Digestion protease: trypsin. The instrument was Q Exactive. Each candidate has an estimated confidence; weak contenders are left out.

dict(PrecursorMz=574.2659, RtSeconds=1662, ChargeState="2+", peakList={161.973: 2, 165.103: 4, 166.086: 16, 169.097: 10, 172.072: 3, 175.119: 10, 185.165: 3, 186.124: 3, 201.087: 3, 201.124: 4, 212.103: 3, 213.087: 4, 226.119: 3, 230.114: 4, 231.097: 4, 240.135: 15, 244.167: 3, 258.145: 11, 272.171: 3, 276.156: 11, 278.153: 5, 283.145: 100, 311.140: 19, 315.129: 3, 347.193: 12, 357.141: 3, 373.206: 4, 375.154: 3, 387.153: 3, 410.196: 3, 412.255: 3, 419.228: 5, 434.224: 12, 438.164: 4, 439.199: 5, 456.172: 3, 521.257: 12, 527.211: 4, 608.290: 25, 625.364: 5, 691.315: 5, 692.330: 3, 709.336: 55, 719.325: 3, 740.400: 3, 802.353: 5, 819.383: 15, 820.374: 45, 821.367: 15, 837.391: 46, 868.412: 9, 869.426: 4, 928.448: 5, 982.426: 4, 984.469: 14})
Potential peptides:
1. YFQTSSSAEK, 0.99
Mods: none
Elemental formula: C50H74N12O19
Bonds covered: 8 of 9
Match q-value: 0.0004
Order taken from the database: E9-K10
Assignments: 201.087 AE internal, 212.103 QT-H2O internal, 230.114 QT internal, 258.145 y2-H2O, 276.156 y2, 283.145 a2, 311.140 b2, 347.193 y3, 375.154 SSAE internal, 410.196 y8-H2O(2+), 434.224 y4, 439.199 b3, 521.257 y5, 608.290 y6, 709.336 y7, 819.383 y8-H2O, 820.374 y8-NH3, 837.391 y8, 984.469 y9